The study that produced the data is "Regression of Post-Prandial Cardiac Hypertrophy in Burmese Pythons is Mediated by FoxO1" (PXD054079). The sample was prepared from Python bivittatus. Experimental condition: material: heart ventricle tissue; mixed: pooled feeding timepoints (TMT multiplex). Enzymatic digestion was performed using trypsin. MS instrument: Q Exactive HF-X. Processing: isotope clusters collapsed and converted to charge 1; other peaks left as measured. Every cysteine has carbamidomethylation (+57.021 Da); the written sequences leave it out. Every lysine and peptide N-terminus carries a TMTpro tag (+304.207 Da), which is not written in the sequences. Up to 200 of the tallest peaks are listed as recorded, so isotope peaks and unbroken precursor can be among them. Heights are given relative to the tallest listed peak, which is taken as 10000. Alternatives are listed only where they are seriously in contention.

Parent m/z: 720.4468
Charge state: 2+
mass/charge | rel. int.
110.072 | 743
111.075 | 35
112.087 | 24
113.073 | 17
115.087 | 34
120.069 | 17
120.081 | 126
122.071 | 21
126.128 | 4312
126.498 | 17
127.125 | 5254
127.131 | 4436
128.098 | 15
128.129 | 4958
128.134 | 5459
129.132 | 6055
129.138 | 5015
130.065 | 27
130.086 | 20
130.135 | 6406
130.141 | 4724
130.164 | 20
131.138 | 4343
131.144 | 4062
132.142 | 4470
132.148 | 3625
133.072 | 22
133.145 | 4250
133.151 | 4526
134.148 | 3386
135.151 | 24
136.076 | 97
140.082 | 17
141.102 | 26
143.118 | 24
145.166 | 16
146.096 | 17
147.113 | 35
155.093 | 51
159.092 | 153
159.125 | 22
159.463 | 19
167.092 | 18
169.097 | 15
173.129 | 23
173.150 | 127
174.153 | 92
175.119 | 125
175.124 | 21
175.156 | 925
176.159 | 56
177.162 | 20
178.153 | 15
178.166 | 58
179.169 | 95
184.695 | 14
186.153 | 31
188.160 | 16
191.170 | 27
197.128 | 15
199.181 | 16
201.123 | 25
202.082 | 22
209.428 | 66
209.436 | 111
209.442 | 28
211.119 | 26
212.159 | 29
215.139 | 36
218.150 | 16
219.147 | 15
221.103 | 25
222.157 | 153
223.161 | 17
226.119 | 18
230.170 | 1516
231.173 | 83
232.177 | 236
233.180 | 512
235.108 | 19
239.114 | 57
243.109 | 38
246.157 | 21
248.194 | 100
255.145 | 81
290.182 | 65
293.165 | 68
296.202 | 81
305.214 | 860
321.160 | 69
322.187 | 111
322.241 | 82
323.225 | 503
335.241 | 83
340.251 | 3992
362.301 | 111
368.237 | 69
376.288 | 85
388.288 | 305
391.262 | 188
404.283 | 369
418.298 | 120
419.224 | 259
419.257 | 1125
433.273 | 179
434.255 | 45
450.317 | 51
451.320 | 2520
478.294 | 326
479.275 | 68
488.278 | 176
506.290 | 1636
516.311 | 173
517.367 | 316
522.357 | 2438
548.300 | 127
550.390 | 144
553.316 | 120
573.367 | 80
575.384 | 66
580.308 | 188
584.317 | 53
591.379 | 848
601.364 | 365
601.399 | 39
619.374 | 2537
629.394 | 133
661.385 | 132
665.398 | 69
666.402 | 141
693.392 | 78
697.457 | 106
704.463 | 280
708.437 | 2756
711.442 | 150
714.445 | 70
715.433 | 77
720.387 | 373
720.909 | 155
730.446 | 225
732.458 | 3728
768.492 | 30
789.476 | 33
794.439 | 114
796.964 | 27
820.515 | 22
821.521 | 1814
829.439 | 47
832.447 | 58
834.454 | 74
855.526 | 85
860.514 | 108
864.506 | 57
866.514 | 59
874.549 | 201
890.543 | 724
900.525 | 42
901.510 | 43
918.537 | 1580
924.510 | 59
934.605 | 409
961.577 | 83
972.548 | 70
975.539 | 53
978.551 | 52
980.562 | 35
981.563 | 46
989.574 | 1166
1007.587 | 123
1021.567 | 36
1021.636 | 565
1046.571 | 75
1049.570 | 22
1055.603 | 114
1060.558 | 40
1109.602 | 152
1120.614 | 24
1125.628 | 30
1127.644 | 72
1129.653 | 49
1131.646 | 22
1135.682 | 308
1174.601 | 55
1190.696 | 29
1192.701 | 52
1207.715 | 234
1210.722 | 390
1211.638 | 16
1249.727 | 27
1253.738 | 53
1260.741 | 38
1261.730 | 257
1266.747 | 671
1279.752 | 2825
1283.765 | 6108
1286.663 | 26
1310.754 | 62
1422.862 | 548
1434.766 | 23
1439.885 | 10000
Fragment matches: 451.32 [y1 +K]; 522.36 [y2 +A]; 708.44 [y3 +W]; 821.52 [y4 +L]; 934.61 [y5 +I]; 1021.64 [y6 +S]; 419.26 [b1 +N]; 506.29 [b2 +S]; 619.37 [b3 +I]; 732.46 [b4 +L]; 918.54 [b5 +W]; 989.57 [b6 +A]; 488.28 [b2-H2O]; 601.36 [b3-H2O]; 714.45 [b4-H2O]; 715.43 [b4-NH3]; 900.53 [b5-H2O]; 901.51 [b5-NH3]; 972.55 [b6-NH3]; 391.26 [a1]; 478.29 [a2]; 591.38 [a3]; 704.46 [a4]; 890.54 [a5]; 961.58 [a6]; 711.44 [p-H2O++]; 1439.89 [p]; 173.13 [int. SI-CO]; 201.12 [int. SI]; 159.09 [immonium W]; 305.21 [whole tag]; 126.13 [reporter]; 127.13 [reporter]; 127.13 [reporter]; 128.13 [reporter]; 128.13 [reporter]; 129.13 [reporter]; 129.14 [reporter]; 130.14 [reporter]; 130.14 [reporter]; 131.14 [reporter]; 131.14 [reporter]; 132.14 [reporter]; 132.15 [reporter]; 133.15 [reporter]; 133.15 [reporter]; 134.15 [reporter]; 135.15 [reporter]
Peptide matches:
1) NSILWAK, 0.99
Modified residues: only the fixed ones
Chemical formula: C55[13C]14H112N12[15N]4O16
Monoisotopic mass: 1438.8793 Da
Precursor mass error: -0.2 ppm
Matched intensity: 79%
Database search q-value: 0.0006
Organism: Python bivittatus
Precursor neutral mass: 1438.879 Da
Residues whose order the peaks leave open: none